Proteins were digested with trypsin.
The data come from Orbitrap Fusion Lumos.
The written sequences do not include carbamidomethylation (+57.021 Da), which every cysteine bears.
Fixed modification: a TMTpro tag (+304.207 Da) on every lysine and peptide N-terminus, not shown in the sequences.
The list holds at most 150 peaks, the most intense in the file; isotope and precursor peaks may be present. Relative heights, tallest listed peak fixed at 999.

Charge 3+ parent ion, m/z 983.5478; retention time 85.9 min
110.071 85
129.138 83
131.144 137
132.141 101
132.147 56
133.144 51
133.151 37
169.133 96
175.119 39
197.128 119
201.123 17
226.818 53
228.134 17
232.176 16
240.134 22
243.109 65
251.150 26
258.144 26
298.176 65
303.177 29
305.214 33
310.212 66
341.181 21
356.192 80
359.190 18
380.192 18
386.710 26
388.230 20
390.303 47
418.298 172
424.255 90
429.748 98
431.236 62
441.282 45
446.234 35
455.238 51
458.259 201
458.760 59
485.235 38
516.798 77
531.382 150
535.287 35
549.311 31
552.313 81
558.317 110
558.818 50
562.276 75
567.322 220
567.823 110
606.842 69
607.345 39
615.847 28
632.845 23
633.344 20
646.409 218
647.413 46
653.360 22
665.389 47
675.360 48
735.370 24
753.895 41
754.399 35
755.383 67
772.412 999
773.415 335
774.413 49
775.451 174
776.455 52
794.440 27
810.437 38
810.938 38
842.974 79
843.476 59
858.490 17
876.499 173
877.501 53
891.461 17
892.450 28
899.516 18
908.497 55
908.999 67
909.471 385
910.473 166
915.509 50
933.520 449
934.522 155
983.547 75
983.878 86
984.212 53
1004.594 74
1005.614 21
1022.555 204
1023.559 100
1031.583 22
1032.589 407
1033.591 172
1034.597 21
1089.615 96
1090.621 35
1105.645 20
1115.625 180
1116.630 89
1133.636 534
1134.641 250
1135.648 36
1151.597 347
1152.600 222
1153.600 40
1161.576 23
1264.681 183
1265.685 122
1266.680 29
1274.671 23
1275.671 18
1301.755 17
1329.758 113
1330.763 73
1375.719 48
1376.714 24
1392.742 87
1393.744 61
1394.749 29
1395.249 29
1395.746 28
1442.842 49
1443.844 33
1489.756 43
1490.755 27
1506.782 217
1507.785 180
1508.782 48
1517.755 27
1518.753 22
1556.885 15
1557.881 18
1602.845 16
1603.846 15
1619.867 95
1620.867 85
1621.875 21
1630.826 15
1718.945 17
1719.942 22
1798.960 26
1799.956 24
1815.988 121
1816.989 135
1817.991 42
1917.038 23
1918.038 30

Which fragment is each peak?
175.12 y1 +R
303.18 y2 +Q
431.24 y3 +Q
562.28 y4 +M
675.36 y5 +L
772.41 y6 +P
386.71 y6++
909.47 y7 +H
455.24 y7++
1022.56 y8 +L
1151.60 y9 +E
1264.68 y10 +I
632.85 y10++
1392.74 y11 +Q
1506.78 y12 +N
753.90 y12++
1619.87 y13 +I
810.44 y13++
1718.95 y14 +V
1815.99 y15 +P
908.50 y15++
1917.04 y16 +T
418.30 b1 +L
531.38 b2 +I
646.41 b3 +D
775.45 b4 +E
876.50 b5 +T
933.52 b6 +G
1032.59 b7 +V
1133.64 b8 +T
1329.76 b10 +PV
1442.84 b11 +I
1556.89 b12 +N
755.38 y6-NH3
892.45 y7-NH3
1375.72 y11-NH3
1489.76 y12-NH3
1602.85 y13-NH3
1798.96 y15-NH3
858.49 b5-H2O
915.51 b6-H2O
1115.63 b8-H2O
390.30 a1
1004.59 a7
1105.65 a8
1301.76 a10
983.55 prec+++
169.13 int PV-CO
197.13 int PV
201.12 int VT
228.13 int IN
240.13 int TGV-H2O
243.11 int NQ
251.15 int LH
258.14 int TGV
298.18 int VTP
310.21 int PVI
356.19 int INQ
359.19 int TGVT
380.19 int ELH
424.26 int PVIN
485.24 int NQIE
552.31 int PVINQ
110.07 H immonium
305.21 intact tag
129.14 reporter
131.14 reporter
132.14 reporter
132.15 reporter
133.14 reporter
133.15 reporter
633.34 y10++ 13C
647.41 b3 13C
754.40 y12++ 13C
773.42 y6 13C
774.41 y6 13C2
776.46 b4 13C
810.94 y13++ 13C
877.50 b5 13C
909.00 y15++ 13C
910.47 y7 13C
934.52 b6 13C
983.88 prec+++ 13C
984.21 prec+++ 13C2
1023.56 y8 13C
1033.59 b7 13C
1034.60 b7 13C2
1116.63 b8-H2O 13C
1134.64 b8 13C
1135.65 b8 13C2
1152.60 y9 13C
1153.60 y9 13C2
1265.69 y10 13C
1266.68 y10 13C2
1330.76 b10 13C
1376.71 y11-NH3 13C
1393.74 y11 13C
1394.75 y11 13C2
1395.75 y11 13C3
1443.84 b11 13C
1490.76 y12-NH3 13C
1507.79 y12 13C
1508.78 y12 13C2
1557.88 b12 13C
1603.85 y13-NH3 13C
1620.87 y13 13C
1621.88 y13 13C2
1719.94 y14 13C
1799.96 y15-NH3 13C
1816.99 y15 13C
1817.99 y15 13C2
1918.04 y16 13C

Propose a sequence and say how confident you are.
LIDETGVTPVINQIELHPLMQQR
Estimated probability: 0.99
Alternative assignments: nothing close

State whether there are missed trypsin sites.
No site was missed.

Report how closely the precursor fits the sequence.
The theoretical m/z is 983.5448, which gives an error of +3.1 ppm.

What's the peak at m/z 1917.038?
You are looking at y16 at m/z 1917.038, which corresponds to the last 16 residues (TPVINQIELHPLMQQR), charge 1+.

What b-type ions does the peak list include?
b1, b2, b3, b4, b5, b6, b7, b8, b10, b11 and b12.